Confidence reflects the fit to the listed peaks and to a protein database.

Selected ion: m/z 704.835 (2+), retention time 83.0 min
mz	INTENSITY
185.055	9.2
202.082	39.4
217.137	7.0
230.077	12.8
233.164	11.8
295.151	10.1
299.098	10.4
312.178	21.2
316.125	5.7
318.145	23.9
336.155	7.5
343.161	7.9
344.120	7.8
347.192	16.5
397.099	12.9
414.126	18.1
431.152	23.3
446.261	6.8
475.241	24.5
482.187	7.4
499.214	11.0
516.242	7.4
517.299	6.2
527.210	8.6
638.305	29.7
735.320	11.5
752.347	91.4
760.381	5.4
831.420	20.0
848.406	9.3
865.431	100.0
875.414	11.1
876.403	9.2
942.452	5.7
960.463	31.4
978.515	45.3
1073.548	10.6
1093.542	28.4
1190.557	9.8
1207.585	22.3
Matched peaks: {"y2 +HR": 312.178, "y3 +Y": 475.241, "y4 +Y": 638.305, "y5 +N": 752.347, "y6 +L": 865.431, "y7 +L": 978.515, "y8 +D": 1093.542, "y9 +N": 1207.585, "b2 +SN": 202.082, "b3 +N": 316.125, "b4 +D": 431.152, "y2-17": 295.151, "y5-17": 735.320, "y6-17": 848.406, "y9-17": 1190.557, "b2-17": 185.055, "b3-17": 299.098, "b4-17": 414.126, "b5-17": 527.210, "internal-ND": 230.077, "internal-NDL": 343.161, "internal-NND": 344.120}
Putative peptide: SNNDLLNYYHR
Probability correct: 0.99
Calculated monoisotopic mass: 1407.6531 Da; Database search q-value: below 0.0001; Taxon: Chlorobaculum tepidum; Measured neutral mass: 1407.655 Da; Residues the ladder does not order: S1-N2, H10-R11

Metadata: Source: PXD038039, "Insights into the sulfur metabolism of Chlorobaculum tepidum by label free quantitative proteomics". The sample under study is from Chlorobaculum tepidum TLS. Recorded for this sample: material: whole cell lysate; time: 20 hours post incubation. Cleaved with trypsin. These are HCD spectra.